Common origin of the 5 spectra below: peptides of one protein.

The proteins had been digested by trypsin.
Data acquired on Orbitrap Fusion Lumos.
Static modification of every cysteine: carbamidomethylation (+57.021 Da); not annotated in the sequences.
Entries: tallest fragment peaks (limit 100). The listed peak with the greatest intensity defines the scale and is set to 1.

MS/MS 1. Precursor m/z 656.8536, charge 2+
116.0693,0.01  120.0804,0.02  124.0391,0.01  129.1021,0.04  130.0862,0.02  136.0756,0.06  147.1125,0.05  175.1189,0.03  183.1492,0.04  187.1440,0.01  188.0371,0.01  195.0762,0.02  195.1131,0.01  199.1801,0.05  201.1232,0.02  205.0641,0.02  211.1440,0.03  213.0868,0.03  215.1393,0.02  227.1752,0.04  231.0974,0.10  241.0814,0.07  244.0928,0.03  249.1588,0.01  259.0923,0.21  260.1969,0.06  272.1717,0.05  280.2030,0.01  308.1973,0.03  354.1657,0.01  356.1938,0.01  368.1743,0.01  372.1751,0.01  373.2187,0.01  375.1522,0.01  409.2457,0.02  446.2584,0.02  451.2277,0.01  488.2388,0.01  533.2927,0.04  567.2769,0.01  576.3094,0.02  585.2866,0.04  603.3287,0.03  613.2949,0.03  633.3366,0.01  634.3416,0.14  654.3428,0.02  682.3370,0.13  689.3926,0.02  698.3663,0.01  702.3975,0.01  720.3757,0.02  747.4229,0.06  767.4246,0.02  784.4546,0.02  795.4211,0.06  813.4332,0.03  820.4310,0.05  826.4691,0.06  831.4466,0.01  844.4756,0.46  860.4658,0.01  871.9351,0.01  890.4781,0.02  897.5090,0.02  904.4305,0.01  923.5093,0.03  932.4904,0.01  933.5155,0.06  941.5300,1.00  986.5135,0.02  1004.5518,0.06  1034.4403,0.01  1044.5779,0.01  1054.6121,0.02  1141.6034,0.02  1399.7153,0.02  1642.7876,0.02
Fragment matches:
129.1021,y1-H2O+
130.0862,y1-NH3+
147.1125,y1+
183.1492,internal LP-CO
187.1440,internal IT-CO
195.1131,internal PP
211.1440,internal LP
215.1393,internal IT
231.0974,a2+
241.0814,b2-H2O+
259.0923,b2+
260.1969,y2+
308.1973,internal LPP
354.1657,b3-H2O+
372.1751,b3+
375.1522,internal TSGE
409.2457,internal PPIT
446.2584,y4+
533.2927,y5+
585.2866,internal PITSGE
634.3416,y6+
747.4229,y7+
826.4691,y8-H2O+
844.4756,y8+
923.5093,y9-H2O+
941.5300,y9+
1054.6121,y10+
Possible peptides:
1. EELPPITSGELK (confident, 99%)

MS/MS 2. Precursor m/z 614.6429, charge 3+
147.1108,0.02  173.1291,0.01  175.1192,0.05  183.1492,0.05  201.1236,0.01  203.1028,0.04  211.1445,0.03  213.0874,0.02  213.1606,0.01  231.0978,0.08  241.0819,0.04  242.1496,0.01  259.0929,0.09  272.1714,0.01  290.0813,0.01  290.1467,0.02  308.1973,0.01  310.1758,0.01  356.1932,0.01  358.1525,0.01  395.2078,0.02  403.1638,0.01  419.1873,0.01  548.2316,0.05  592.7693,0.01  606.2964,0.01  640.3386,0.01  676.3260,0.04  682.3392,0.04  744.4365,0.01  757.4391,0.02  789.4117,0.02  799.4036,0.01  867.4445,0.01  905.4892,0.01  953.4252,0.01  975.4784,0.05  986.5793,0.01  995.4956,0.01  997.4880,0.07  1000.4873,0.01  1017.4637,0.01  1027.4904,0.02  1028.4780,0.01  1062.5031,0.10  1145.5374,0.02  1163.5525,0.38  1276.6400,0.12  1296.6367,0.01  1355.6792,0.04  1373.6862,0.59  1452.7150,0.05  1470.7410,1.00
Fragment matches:
175.1192,y1+
183.1492,internal LP-CO
211.1445,internal LP
231.0978,a2+
241.0819,b2-H2O+
259.0929,b2+
290.1467,y2+
308.1973,internal LPP
395.2078,y6++
419.1873,y3+
548.2316,y4+
676.3260,y5+
789.4117,y6+
867.4445,b8+
975.4784,y8+
1062.5031,y9+
1145.5374,y10-H2O+
1163.5525,y10+
1276.6400,y11+
1355.6792,y12-H2O+
1373.6862,y12+
1470.7410,y13+
Possible peptides:
1. EELPPITSGELKEEDR (confident, 99%)

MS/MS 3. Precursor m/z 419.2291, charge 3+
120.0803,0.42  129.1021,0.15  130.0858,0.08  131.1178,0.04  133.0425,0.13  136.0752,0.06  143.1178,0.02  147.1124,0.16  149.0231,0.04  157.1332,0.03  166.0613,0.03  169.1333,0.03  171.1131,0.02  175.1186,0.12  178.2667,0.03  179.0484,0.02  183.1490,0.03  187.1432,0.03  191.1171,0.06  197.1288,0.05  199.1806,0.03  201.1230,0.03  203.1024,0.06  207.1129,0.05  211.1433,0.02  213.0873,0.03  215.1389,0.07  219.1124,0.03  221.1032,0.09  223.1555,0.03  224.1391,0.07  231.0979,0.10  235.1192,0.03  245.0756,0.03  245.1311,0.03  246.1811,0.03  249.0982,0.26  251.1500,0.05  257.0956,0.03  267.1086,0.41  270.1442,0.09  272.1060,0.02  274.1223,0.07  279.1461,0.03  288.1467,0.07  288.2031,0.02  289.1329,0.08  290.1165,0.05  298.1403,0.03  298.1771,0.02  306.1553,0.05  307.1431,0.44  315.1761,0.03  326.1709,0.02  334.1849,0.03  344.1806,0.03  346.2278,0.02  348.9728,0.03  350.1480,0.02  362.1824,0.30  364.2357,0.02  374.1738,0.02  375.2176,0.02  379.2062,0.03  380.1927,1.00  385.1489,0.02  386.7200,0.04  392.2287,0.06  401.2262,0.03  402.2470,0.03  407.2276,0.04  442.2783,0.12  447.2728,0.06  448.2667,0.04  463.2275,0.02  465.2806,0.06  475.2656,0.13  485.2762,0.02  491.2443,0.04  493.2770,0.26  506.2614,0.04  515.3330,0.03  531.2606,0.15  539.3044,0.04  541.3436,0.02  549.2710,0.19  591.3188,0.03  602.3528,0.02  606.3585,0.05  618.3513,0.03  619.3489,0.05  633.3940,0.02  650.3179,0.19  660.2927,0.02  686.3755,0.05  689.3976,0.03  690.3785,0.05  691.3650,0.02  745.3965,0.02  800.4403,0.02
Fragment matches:
129.1021,y1-H2O+
130.0858,y1-NH3+
133.0425,C(cam) immonium
147.1124,y1+
187.1432,internal LT-CO
197.1288,internal LT-H2O
203.1024,internal TE-CO
213.0873,internal TE-H2O
215.1389,internal LT
223.1555,internal HL-CO
231.0979,internal TE
249.0982,b2-H2O+
251.1500,internal HL
267.1086,b2+
274.1223,internal LC
289.1329,y2-H2O+
290.1165,y2-NH3+
307.1431,y2+
326.1709,internal LTE-H2O
344.1806,internal LTE
362.1824,b3-H2O+
364.2357,internal HLI
380.1927,b3+
465.2806,a4+
493.2770,b4+
531.2606,y4-H2O+
549.2710,y4+
606.3585,b5+
650.3179,y5+
689.3976,b6-H2O+
745.3965,y6-H2O+
Possible peptides:
1. EHLILTELCK (confident, 99%)

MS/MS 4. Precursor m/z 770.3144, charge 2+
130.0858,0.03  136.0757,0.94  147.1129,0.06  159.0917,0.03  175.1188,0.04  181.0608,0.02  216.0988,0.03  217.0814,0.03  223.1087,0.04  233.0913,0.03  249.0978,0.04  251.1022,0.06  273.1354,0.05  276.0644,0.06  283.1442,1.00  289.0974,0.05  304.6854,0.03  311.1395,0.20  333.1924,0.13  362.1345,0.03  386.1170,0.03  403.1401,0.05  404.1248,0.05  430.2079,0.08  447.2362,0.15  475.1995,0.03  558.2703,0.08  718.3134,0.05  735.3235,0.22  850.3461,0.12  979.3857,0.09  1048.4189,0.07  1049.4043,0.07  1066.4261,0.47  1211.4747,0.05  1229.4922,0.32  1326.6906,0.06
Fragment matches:
130.0858,y1-NH3+
136.0757,Y immonium
147.1129,y1+
159.0917,W immonium
217.0814,internal SE
223.1087,internal YS-CO
233.0913,internal YS-H2O
251.1022,internal YS
276.0644,internal DC
283.1442,a2+
289.0974,internal CQ
311.1395,b2+
333.1924,y2+
403.1401,internal CQN
404.1248,internal DCQ
430.2079,y3-NH3+
447.2362,y3+
558.2703,y4-NH3+
735.3235,y5+
850.3461,y6+
979.3857,y7+
1048.4189,y8-H2O+
1049.4043,y8-NH3+
1066.4261,y8+
1211.4747,y9-H2O+
1229.4922,y9+
Possible peptides:
1. YFYSEDCQNWK (confident, 99%)

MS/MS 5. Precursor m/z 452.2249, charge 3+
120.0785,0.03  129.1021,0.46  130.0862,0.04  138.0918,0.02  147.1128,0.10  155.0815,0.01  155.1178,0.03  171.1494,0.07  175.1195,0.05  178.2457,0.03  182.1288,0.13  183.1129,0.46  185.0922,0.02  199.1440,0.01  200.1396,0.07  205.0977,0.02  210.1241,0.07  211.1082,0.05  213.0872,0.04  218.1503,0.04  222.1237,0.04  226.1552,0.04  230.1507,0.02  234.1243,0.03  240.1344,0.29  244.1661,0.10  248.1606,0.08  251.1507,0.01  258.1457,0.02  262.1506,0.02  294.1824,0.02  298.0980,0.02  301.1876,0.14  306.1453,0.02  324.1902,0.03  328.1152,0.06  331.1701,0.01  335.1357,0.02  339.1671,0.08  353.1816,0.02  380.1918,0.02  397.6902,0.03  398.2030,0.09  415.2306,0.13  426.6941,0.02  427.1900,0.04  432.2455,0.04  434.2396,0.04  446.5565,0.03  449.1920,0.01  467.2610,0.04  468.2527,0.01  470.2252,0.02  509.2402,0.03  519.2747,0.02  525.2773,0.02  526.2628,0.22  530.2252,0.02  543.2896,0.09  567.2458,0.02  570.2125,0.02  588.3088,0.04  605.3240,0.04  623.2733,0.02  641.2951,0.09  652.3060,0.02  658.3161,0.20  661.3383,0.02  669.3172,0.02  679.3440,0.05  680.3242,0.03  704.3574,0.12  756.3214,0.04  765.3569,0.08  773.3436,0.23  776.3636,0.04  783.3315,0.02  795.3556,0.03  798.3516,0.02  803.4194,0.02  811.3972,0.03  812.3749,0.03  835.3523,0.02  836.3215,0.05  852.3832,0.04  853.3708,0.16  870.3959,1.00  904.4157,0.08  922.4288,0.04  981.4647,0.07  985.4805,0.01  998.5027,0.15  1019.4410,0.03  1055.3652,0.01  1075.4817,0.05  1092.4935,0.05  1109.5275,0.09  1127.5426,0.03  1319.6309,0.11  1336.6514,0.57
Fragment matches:
129.1021,y1-H2O+
130.0862,y1-NH3+
147.1128,y1+
155.0815,internal GP
185.0922,internal PD-CO
200.1396,a2+
210.1241,b2-H2O+
211.1082,b2-NH3+
213.0872,internal PD
226.1552,y2-H2O+
230.1507,internal EK-CO
240.1344,internal EK-H2O
244.1661,y2+
258.1457,internal EK
301.1876,y3+
328.1152,internal PDD
339.1671,b3-H2O+
397.6902,b7-H2O++
398.2030,y4-NH3+
415.2306,y4+
426.6941,y8-H2O++
427.1900,y8-NH3++
467.2610,b4-H2O+
470.2252,internal EKPD
526.2628,y5-NH3+
543.2896,y5+
570.2125,internal PDDQN
641.2951,y6-NH3+
658.3161,y6+
679.3440,b6-H2O+
680.3242,b6-NH3+
756.3214,y7-NH3+
773.3436,y7+
795.3556,b7-NH3+
812.3749,b7+
852.3832,y8-H2O+
853.3708,y8-NH3+
870.3959,y8+
922.4288,b8-H2O+
981.4647,y9-NH3+
1109.5275,y10-H2O+
1127.5426,y10+
Possible peptides:
1. QVEKPDDQNGPK (confident, 99%)

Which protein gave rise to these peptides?
Radial spoke head protein 9 homolog (g.28612, A0A1B6FI50, Cuerna arida).

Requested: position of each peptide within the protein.
YFYSEDCQNWK (73-83), EHLILTELCK (91-100), QVEKPDDQNGPK (196-207), EELPPITSGELK (220-231), EELPPITSGELKEEDR (220-235).

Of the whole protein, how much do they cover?
Coverage: 49 of 422 residues, 12%.